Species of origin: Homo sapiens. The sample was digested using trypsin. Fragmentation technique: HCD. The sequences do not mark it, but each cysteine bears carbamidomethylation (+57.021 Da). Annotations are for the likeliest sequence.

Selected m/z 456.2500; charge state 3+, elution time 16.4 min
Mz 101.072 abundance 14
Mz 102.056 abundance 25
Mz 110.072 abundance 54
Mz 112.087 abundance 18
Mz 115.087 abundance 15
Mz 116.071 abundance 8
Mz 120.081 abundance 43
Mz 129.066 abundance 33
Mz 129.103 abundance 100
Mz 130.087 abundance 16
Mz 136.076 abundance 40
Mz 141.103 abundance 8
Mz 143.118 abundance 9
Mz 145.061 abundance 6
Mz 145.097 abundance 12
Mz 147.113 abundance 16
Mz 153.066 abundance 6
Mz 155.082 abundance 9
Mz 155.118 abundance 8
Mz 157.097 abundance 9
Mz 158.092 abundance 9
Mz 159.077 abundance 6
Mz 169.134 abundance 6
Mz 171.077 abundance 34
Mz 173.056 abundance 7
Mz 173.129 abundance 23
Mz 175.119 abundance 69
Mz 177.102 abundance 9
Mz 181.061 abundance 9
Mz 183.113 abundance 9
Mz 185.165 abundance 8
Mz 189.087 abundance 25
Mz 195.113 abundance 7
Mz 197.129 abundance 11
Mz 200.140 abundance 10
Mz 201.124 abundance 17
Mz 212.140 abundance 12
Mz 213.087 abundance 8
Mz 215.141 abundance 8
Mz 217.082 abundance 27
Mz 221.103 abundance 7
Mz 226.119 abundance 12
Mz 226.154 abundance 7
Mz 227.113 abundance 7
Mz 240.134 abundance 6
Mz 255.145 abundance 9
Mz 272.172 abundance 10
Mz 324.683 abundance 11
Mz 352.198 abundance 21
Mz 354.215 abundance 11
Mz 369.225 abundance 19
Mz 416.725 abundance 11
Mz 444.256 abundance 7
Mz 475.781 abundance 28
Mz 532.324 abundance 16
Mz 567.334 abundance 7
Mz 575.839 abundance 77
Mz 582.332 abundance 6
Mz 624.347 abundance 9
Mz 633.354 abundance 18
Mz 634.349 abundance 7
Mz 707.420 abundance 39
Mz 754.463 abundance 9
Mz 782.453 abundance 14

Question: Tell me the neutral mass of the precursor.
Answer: The m/z less the proton mass (1.00728), all multiplied by 3, is 1365.728 Da.

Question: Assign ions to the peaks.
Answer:
175.119	y1
272.172	y2
369.225	y3
707.420	y7
354.215	y7²⁺
475.781	y9²⁺
532.324	y10²⁺
575.839	y11²⁺
633.354	y12²⁺
217.082	b2
158.092	y1-NH3
255.145	y2-NH3
352.198	y3-NH3
624.347	y12-H2O²⁺
189.087	a2
226.119	internal PGA
444.256	internal SLSR
112.087	immonium R-NH3

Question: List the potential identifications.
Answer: {"TN(+0.98)SLSRPGALPPR": "high"}

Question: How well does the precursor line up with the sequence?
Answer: The deviation from the calculated m/z of 456.2528 is -6.1 ppm.

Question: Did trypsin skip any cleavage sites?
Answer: Zero missed sites.